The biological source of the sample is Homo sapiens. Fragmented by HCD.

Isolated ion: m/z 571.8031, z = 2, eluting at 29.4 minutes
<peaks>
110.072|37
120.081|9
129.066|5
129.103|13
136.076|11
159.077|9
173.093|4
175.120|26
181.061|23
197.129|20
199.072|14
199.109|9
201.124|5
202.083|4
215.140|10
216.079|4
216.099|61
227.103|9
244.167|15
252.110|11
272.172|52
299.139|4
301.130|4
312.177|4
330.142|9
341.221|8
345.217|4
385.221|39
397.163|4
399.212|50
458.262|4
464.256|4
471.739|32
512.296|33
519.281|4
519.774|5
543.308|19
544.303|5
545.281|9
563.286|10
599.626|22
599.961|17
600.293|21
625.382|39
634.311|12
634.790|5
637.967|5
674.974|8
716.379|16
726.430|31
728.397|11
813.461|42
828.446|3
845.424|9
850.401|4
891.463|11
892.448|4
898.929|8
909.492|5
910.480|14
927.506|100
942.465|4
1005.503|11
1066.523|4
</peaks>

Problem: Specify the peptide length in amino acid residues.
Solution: Residue count: 10.

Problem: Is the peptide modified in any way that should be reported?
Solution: None to report.

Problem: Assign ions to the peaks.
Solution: 175.120 y1 | 312.177 y2 | 399.212 y3 | 512.296 y4 | 625.382 y5 | 726.430 y6 | 813.461 y7 | 927.506 y8 | 464.256 y8(2+) | 216.099 b2 | 330.142 b3 | 909.492 y8-H2O | 910.480 y8-NH3 | 519.281 y9-H2O(2+) | 519.774 y9-NH3(2+) | 199.072 b2-NH3 | 563.286 precursor-NH3(2+) | 197.129 internal-TL-H2O | 201.124 internal-IS | 202.083 internal-NS | 215.140 internal-TL | 110.072 Imm-H

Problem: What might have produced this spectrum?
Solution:
1) SQNSTLISHR (confidence 99%)

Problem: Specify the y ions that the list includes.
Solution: y1, y2, y3, y4, y5, y6, y7 and y8.

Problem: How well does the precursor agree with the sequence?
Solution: Theory gives m/z 571.7993; the error is then +6.7 ppm.